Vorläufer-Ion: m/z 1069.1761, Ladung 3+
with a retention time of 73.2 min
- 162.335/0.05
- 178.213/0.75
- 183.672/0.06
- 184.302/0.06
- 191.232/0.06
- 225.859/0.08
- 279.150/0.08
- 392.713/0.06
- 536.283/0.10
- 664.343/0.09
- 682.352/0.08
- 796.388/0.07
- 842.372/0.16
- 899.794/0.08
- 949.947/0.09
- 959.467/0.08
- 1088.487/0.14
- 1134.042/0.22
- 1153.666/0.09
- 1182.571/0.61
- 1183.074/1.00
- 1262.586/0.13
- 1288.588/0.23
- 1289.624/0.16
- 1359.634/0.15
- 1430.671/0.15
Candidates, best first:
* AGGGPTLQC[+57.0215]PPPSSPEK[+114.0429]AASLEYDYETIR - 90%
Theoretical neutral mass: 3204.5034 Da | Precursor error: +1.0 ppm | Share of listed intensity explained: 68% | Backbone bonds with an ion: 9 of 28 | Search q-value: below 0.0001 | Protein: Membrane-bound acylglycerophosphatidylinositol O-acyltransferase MBOAT7 (MBOAT7, Q96N66) | Position in protein: 272-300 | Taxon: Homo sapiens | Order not fixed by the main ion series: A1-Q8, P11-S14, P15-K17, S20-L21, E22-Y23, D24-R29
Fragment annotation:
- b7-H2O, 536.283
- b8-H2O, 664.343
- b8, 682.352
- y6, 796.388
- b9, 842.372
- y15(2+), 949.947
- b19(2+), 959.467
- y8, 1088.487
- y19(2+), 1134.042
- y20(2+), 1182.571
- y20(2+) isotope, 1183.074
- y21(2+), 1262.586
- y10, 1288.588
- y11, 1359.634
- y12, 1430.671

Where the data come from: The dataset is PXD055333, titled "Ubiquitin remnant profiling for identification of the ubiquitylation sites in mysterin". In terms of species, the sample is from Homo sapiens. Experimental condition: strain: HEK293T; material: cells; extract: K-ε-GG ubiquitin remnant peptide enrichment. Protein cleavage by trypsin. Tandem mass spectra were obtained on Orbitrap Fusion Lumos by means of HCD fragmentation.